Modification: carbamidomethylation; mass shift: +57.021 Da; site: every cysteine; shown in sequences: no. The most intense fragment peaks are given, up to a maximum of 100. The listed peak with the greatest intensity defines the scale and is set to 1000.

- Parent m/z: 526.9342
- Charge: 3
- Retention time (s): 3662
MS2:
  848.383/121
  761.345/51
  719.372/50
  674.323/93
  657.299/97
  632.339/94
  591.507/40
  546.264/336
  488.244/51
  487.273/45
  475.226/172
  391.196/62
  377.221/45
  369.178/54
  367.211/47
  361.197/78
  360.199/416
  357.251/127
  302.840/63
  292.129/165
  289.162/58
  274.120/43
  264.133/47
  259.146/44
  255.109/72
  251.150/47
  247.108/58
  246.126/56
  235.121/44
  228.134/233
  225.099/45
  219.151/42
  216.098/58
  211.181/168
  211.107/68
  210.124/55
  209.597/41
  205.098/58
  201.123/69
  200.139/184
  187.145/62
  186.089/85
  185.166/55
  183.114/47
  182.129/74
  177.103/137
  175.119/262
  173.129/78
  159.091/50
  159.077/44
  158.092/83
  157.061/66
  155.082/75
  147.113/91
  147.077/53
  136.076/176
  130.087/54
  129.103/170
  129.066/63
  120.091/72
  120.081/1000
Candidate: VQLSGFVSSQADANR
Confidence in the match: 99%
Alternatives: none
Calculated monoisotopic mass: 1577.7798 Da
Mass error: +0.6 ppm
Measured neutral mass: 1577.781 Da
Order not fixed by the main ion series: V1-Q2, L3-F6
Fragment ions: 120.08 is imm. F, 360.20 is y3, 546.26 is y5, 175.12 is y1, 228.13 is b2, 200.14 is a2, 475.23 is y4, 292.13 is internal-SGF, 177.10 is internal-GF-CO, 848.38 is y8, 657.30 is y6-NH3, 632.34 is b6, 674.32 is y6, 186.09 is internal-AN, 158.09 is y1-NH3, 173.13 is internal-LS-CO, 201.12 is internal-LS, 211.11 is b2-NH3, 391.20 is internal-SGFV, 289.16 is y2, 205.10 is internal-GF, 216.10 is internal-SQ, 210.12 is b2-H2O, 183.11 is internal-LS-H2O, 274.12 is internal-SGF-H2O

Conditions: Species listed for the study: Candida albicans and Proteus mirabilis HI4320. Recorded for this sample: strain: HI4320; medium: KBM cell culture medium; treatment: none (unconditioned medium); time: 5 h. Proteins were digested with trypsin. Note that the instrument was Q Exactive HF.